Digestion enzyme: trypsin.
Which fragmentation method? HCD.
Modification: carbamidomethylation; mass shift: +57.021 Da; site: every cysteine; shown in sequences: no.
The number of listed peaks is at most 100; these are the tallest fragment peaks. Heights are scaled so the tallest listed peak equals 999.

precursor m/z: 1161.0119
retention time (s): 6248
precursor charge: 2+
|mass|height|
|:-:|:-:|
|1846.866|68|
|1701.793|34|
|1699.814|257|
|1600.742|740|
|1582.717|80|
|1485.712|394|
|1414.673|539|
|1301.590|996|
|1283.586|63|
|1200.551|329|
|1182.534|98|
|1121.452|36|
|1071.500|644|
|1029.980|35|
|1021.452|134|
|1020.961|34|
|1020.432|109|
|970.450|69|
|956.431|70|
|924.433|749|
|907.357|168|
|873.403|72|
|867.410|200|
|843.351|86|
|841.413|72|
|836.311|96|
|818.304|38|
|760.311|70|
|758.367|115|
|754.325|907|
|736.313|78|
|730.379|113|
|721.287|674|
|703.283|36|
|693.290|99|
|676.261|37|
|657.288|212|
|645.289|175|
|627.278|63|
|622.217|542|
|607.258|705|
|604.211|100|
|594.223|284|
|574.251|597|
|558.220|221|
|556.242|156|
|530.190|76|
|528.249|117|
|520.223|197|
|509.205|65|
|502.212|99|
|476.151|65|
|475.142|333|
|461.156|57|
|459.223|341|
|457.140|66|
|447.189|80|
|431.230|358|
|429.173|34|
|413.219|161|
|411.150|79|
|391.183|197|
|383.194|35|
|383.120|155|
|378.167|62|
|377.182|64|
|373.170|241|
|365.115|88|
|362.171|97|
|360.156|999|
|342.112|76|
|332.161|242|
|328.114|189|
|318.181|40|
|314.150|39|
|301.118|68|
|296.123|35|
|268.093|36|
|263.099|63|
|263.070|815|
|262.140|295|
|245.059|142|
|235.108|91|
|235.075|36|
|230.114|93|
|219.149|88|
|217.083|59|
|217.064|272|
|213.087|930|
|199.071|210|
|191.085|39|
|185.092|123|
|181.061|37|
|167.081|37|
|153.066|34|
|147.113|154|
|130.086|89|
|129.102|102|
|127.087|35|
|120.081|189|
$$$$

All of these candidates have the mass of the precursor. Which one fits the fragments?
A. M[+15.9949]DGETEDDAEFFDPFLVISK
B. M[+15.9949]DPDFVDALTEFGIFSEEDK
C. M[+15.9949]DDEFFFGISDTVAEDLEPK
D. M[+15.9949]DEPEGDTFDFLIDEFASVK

Choose B, M[+15.9949]DPDFVDALTEFGIFSEEDK.

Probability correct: 0.99
Annotation:
- internal PDF, 360.156
- y11, 1301.590
- internal DP, 213.087
- y6, 754.325
- b2, 263.070
- y8, 924.433
- y14, 1600.742
- y5, 607.258
- b6, 721.287
- y9, 1071.500
- internal PDFVD, 574.251
- b5, 622.217
- y12, 1414.673
- y13, 1485.712
- internal PDFV, 459.223
- y10, 1200.551
- y2, 262.140
- a5, 594.223
- y15, 1699.814
- y3-H2O, 373.170
- b5-CH4SO, 558.220
- b6-CH4SO, 657.288
- b2-CH4SO, 199.071
- y7, 867.410
- y4, 520.223
- y3, 391.183
- imm. F, 120.081
- internal DPD, 328.114
- internal PDFVDA, 645.289
- b8, 907.357
- y1, 147.113
- b2-H2O, 245.059
- internal DP-CO, 185.092
- b9, 1020.432
- y1-H2O, 129.102
- b5-H2O, 604.211
- a6, 693.290
- y4-H2O, 502.212
- y10-H2O, 1182.534
- internal DFV, 362.171
- b7, 836.311
- internal FS, 235.108
- y1-NH3, 130.086
- b8-CH4SO, 843.351
- y14-H2O, 1582.717
- b4-CH4SO, 411.150
- y6-H2O, 736.313
- b3-H2O, 342.112
- b9-CH4SO, 956.431
- y16, 1846.866
- b4-H2O, 457.140
- y11-H2O, 1283.586
- internal TEF, 378.167
- internal SE, 217.083
- internal FGI, 318.181
- b7-H2O, 818.304
- a2, 235.075
- y18²⁺, 1029.980
- b3-CH4SO, 296.123